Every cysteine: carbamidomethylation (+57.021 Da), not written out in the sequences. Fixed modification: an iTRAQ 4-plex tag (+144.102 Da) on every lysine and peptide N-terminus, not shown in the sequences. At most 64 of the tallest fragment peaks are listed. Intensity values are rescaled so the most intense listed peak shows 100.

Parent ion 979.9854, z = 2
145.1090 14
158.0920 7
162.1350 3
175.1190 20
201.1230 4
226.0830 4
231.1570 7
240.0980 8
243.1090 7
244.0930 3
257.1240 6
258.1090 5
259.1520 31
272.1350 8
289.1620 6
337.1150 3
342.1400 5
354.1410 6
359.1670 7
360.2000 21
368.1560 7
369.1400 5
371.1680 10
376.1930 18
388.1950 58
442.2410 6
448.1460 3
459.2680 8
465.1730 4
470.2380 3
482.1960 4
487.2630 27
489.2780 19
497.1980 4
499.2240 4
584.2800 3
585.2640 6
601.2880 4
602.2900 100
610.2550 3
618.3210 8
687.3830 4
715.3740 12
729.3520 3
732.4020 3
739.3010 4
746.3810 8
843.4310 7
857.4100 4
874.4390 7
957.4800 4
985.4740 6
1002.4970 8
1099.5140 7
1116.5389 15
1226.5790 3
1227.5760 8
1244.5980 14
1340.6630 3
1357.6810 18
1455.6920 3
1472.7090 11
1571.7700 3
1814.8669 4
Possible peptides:
1. NEVDIQNQQQEISNR, high, 99%
Formula: C76[13C]3H131N26[15N]O31 | Monoisotopic mass: 1957.9575 Da | Explained intensity: 89% | Backbone bonds with an ion: 14 of 14 | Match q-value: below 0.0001 | Precursor neutral mass: 1957.956 Da | Order taken from the database: none
Fragment matches: 175.1190 is y(1), 289.1620 is y(2), 376.1930 is y(3), 489.2780 is y(4), 618.3210 is y(5), 746.3810 is y(6), 874.4390 is y(7), 1002.4970 is y(8), 1116.5389 is y(9), 1244.5980 is y(10), 1357.6810 is y(11), 1472.7090 is y(12), 1571.7700 is y(13), 259.1520 is b(1), 388.1950 is b(2), 487.2630 is b(3), 602.2900 is b(4), 715.3740 is b(5), 843.4310 is b(6), 957.4800 is b(7), 158.0920 is y(1)-NH3, 272.1350 is y(2)-NH3, 359.1670 is y(3)-NH3, 601.2880 is y(5)-NH3, 729.3520 is y(6)-NH3, 857.4100 is y(7)-NH3, 985.4740 is y(8)-NH3, 1099.5140 is y(9)-NH3, 1226.5790 is y(10)-H2O, 1227.5760 is y(10)-NH3, 1340.6630 is y(11)-NH3, 1455.6920 is y(12)-NH3, 371.1680 is b(2)-NH3, 470.2380 is b(3)-NH3, 584.2800 is b(4)-H2O, 585.2640 is b(4)-NH3, 231.1570 is a(1), 360.2000 is a(2), 459.2680 is a(3), 687.3830 is a(5), 201.1230 is internal IS, 240.0980 is internal QE-H2O, 243.1090 is internal QN, 257.1240 is internal QQ, 258.1090 is internal QE, 499.2240 is internal QNQQ, 145.1090 is whole tag

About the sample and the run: The sample was prepared from Mus musculus. Recorded for this sample: material: sperm; itraq mix: Cmtm4 knockout and wild type. Digestion: trypsin. Mass spectrometer: Q Exactive.